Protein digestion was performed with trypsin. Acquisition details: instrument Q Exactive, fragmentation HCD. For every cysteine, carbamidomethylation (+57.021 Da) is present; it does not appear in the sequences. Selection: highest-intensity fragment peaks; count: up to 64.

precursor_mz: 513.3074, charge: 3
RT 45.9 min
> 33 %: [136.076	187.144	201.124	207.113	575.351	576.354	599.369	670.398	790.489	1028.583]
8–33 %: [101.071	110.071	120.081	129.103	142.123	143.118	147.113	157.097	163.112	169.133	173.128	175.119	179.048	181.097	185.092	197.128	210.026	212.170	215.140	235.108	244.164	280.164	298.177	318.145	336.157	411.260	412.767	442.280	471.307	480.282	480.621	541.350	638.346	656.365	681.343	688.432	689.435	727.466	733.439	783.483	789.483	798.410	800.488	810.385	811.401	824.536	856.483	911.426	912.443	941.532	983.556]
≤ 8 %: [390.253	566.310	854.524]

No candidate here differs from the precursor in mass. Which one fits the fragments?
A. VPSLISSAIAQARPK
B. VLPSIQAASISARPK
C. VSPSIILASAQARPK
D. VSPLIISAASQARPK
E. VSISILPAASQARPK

Chosen: A (VPSLISSAIAQARPK). b and y ion matches: 9 for A, 4 for B, 5 for C, 5 for D and 5 for E.

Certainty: firm, 99%
Ions assigned: Imm-Q = 101.071; y1-H2O = 129.103; y1 = 147.113; a2 = 169.133; b2 = 197.128; y2 = 244.164; internal PSL-H2O = 280.164; internal PSL = 298.177; internal PSLI = 411.260; y4 = 471.307; y14+++ = 480.282; y14+++ isotope = 480.621; y5 = 599.369; y6 = 670.398; y7 = 783.483; y8 = 854.524; y10 = 1028.583